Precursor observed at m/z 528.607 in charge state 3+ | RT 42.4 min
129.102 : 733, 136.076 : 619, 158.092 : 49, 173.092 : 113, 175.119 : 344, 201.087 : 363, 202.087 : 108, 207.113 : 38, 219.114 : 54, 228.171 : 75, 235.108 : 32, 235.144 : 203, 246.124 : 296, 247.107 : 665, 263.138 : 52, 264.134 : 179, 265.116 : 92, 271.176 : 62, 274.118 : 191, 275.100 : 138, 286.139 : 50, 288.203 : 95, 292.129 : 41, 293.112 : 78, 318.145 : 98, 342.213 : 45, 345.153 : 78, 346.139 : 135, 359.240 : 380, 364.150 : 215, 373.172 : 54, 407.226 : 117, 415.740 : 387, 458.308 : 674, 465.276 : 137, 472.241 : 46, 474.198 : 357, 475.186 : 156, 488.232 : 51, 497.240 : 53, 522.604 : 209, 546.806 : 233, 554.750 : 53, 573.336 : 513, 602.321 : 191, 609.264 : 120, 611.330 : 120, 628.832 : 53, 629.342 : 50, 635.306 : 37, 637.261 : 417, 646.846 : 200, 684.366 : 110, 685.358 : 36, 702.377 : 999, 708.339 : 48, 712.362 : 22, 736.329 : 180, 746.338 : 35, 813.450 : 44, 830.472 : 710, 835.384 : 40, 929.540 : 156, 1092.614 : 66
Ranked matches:
  QYAEYVKEDVAIR (confidence 99%)
Elemental formula: C71H110N18O23 | Explained intensity: 81% | Backbone bonds with an ion: 11 of 12 | Protein: Small ribosomal subunit protein uS3 (rpsC, P9WH37) | Residues whose order the peaks leave open: Q1-Y2
Ions assigned:
702.377 → y6
830.472 → y7
458.308 → y4
136.076 → imm. Y
573.336 → y5
637.261 → b5-H2O
415.740 → y7(2+)
359.240 → y3
201.087 → int. AE
474.198 → b4-H2O
175.119 → y1
546.806 → y9(2+)
364.150 → int. YAE
522.604 → parent-H2O(3+)
235.144 → int. YV-CO
646.846 → y11(2+)
602.321 → y10-H2O(2+)
274.118 → b2-H2O
736.329 → b6-H2O
264.134 → a2
929.540 → y8
475.186 → b4-NH3
275.100 → b2-NH3
465.276 → y8(2+)
346.139 → b3-NH3
611.330 → y10(2+)
407.226 → y7-NH3(2+)
173.092 → int. AE-CO
684.366 → y6-H2O
202.087 → int. AE 13C
288.203 → y2
265.116 → int. EY-CO
345.153 → b3-H2O
293.112 → int. EY
228.171 → int. VK
1092.614 → y9
271.176 → y2-NH3
373.172 → int. KED
497.240 → b8-H2O(2+)
554.750 → b9-H2O(2+)
263.138 → int. YV
286.139 → int. DVA
158.092 → y1-NH3
472.241 → int. VKED
342.213 → y3-NH3
813.450 → y7-NH3
292.129 → b2
207.113 → int. YA-CO
685.358 → y6-NH3
235.108 → int. YA

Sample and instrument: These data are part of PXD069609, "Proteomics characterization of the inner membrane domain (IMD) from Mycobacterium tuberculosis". The sample analysed here came from Mycobacterium tuberculosis TBR27. Membrane domains of Mycobacterium tuberculosis were separated by sucrose density gradient into the inner membrane domain (IMD) and the conventional plasma membrane-cell wall fraction (PM-CW). Proteomes were compared in biological triplicates. A separate IP experiment used PyrD-HA to purify IMD vesicles, with wild-type as negative control. Experimental condition: material: inner membrane domain fraction; medium: Middlebrook 7H9 with OADC. Proteins were proteolysed with trypsin. The peptides were measured on Q Exactive.